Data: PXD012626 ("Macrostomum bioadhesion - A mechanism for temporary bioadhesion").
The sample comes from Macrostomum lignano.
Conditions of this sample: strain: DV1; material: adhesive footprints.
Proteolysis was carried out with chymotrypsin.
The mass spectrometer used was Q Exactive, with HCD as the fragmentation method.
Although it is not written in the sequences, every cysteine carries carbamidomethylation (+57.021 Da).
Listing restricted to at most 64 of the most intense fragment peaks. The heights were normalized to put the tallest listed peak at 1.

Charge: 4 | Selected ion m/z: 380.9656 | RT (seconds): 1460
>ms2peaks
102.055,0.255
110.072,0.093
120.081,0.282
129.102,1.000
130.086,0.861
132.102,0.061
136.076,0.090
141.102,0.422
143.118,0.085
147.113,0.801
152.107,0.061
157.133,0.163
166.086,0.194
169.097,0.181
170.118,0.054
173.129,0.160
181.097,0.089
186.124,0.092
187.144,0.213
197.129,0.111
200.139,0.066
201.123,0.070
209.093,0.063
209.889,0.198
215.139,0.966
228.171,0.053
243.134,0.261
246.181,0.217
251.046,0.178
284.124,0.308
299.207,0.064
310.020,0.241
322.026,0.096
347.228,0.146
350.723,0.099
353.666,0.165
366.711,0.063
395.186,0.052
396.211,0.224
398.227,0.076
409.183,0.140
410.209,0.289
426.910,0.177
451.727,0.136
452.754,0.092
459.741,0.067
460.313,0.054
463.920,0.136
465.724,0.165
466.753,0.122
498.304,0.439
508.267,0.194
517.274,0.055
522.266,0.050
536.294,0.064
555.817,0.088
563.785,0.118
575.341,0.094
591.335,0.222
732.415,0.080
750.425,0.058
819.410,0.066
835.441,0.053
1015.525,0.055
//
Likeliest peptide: LEPADHREIITVK (almost certain)
Matched intensity: 62%; Cleavages seen: 9 of 12; Cleavage: one end was not made by the enzyme; Stretches of unproven order: L1-E2, H6-R7, E8-I9
Annotation: imm(E) 102.055 | imm(H) 110.072 | y(1)-H2O+ 129.102 | y(1)-NH3+ 130.086 | int(PA-CO) 141.102 | y(1)+ 147.113 | int(PA) 169.097 | int(TV-CO) 173.129 | int(TV) 201.123 | a(2)+ 215.139 | y(2)-H2O+ 228.171 | b(2)+ 243.134 | y(2)+ 246.181 | int(PAD) 284.124 | y(3)+ 347.228 | b(7)++ 410.209 | y(11)+++ 426.910 | y(4)+ 460.313 | b(8)-H2O++ 465.724 | y(8)++ 498.304 | b(9)-H2O++ 522.266 | int(HREI) 536.294 | y(9)++ 555.817 | y(10)++ 591.335 | b(7)+ 819.410